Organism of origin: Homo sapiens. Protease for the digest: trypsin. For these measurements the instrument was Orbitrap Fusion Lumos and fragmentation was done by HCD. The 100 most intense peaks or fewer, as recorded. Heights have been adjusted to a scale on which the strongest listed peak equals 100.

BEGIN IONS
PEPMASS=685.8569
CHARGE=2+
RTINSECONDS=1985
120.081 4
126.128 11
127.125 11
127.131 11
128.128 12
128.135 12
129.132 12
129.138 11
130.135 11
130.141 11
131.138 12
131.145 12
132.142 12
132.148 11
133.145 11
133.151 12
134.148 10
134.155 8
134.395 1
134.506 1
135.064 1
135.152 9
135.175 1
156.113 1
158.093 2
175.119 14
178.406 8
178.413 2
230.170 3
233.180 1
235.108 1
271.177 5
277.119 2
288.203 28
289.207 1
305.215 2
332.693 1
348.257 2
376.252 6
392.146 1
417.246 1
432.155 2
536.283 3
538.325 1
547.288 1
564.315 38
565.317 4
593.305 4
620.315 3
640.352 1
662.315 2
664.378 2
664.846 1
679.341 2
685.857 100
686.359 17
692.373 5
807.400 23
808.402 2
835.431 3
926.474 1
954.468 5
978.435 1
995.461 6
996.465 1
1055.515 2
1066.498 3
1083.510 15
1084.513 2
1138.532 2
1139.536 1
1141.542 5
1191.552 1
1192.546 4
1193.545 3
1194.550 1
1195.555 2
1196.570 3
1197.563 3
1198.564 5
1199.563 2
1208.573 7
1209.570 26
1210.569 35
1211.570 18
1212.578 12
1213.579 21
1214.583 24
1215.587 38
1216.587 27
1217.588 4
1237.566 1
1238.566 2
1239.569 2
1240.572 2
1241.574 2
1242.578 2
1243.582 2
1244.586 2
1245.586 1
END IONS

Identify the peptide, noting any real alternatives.
[TMTpro]-AC[Carbamidomethyl]GVDFEIR, firm

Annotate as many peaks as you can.
y1 at 175.119; y2 at 288.203; y3 at 417.246; y4 at 564.315; y5 at 679.341; y7 at 835.431; y8 at 995.461; b1 at 376.252; b2 at 536.283; b3 at 593.305; b4 at 692.373; b5 at 807.400; b6 at 954.468; b7 at 1083.510; y1-NH3 at 158.093; y2-NH3 at 271.177; y4-NH3 at 547.288; y5-NH3 at 662.315; y8-NH3 at 978.435; a1 at 348.257; a4 at 664.378; a6 at 926.474; a7 at 1055.515; precursor^2 at 685.857; FE internal at 277.119; DFE internal at 392.146; C[Carbamidomethyl]GVD internal at 432.155; immonium F at 120.081; cleaved tag at 305.215; tag reporter at 126.128; tag reporter at 127.125; tag reporter at 127.131; tag reporter at 128.128; tag reporter at 128.135; tag reporter at 129.132; tag reporter at 129.138; tag reporter at 130.135; tag reporter at 130.141; tag reporter at 131.138; tag reporter at 131.145; tag reporter at 132.142; tag reporter at 132.148; tag reporter at 133.145; tag reporter at 133.151; tag reporter at 134.148; tag reporter at 134.155; tag reporter at 135.152; y2 iso1 at 289.207; y4 iso1 at 565.317; precursor^2 iso1 at 686.359; b5 iso1 at 808.402; y8 iso1 at 996.465; b7 iso1 at 1084.513

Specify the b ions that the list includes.
b1, b2, b3, b4, b5, b6 and b7.

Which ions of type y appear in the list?
y1, y2, y3, y4, y5, y7 and y8.

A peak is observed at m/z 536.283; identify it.
Identity of m/z 536.283: b2 - the first 2 residues (AC), charge 1+.

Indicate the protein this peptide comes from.
Beta-arrestin-2 (ARRB2, P32121), residues 140 to 148.